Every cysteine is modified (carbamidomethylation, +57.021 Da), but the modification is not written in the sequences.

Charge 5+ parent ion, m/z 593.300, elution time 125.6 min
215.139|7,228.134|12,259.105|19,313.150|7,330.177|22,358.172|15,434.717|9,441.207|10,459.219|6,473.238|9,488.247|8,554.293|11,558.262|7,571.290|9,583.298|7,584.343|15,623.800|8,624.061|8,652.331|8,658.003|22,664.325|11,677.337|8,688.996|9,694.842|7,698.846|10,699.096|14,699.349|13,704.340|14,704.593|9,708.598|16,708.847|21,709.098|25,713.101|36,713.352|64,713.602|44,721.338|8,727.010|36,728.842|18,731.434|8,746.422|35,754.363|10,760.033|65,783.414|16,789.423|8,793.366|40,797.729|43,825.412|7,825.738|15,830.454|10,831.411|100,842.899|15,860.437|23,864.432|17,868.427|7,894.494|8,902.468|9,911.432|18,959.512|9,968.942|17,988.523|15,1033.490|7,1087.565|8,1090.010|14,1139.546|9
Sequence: IGSNVTIVNKDHVEEADRSDQGFYIR
Reliability: 0.99
Chemical formula: C127H200N38O44 | Calculated monoisotopic mass: 2961.4581 Da | Bond coverage: 14 of 25 | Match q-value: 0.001
Marked peaks: int(TI) at 215.139 | int(GSN) at 259.105 | int(NKD) at 358.172 | y7-NH3²⁺ at 441.207 | b6-H2O at 554.293 | y9²⁺ at 571.290 | y11²⁺ at 664.325 | y17³⁺ at 688.996 | y18³⁺ at 727.010 | y12²⁺ at 728.842 | y19³⁺ at 760.033 | y6 at 783.414 | y13²⁺ at 793.366 | y20³⁺ at 797.729 | y21³⁺ at 831.411 | y14²⁺ at 842.899 | y22³⁺ at 864.432 | y15²⁺ at 911.432 | y16²⁺ at 968.942 | y18²⁺ at 1090.010 | y19²⁺ at 1139.546

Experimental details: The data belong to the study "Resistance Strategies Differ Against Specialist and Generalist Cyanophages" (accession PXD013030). Digestion: trypsin. Fragmentation was carried out by HCD, with Q Exactive as the instrument.